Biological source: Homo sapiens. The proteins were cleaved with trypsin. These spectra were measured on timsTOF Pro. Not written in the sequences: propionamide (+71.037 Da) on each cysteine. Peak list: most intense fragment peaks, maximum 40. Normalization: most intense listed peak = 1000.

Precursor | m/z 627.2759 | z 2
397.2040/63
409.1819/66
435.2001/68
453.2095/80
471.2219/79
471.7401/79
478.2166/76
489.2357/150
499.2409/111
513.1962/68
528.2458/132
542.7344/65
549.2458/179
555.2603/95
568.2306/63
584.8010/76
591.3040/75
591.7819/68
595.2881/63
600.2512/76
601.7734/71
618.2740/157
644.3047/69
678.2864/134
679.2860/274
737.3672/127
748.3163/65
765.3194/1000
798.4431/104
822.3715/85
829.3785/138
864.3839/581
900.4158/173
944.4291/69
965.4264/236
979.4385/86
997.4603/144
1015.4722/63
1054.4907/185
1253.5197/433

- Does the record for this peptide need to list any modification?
  Nope.

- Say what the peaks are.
  471.2219 -> b6-H2O+; 478.2166 -> y3+; 489.2357 -> b6+; 549.2458 -> y4+; 618.2740 -> precursor-H2O++; 678.2864 -> y5+; 765.3194 -> y6+; 864.3839 -> y7+; 965.4264 -> y8+

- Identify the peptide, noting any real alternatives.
  1) GSGSTVSEAECR: high

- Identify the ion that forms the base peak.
  m/z 765.3194 is assigned as y6+, that is, the last 6 residues (SEAECR), charge 1+.

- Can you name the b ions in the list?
  b6.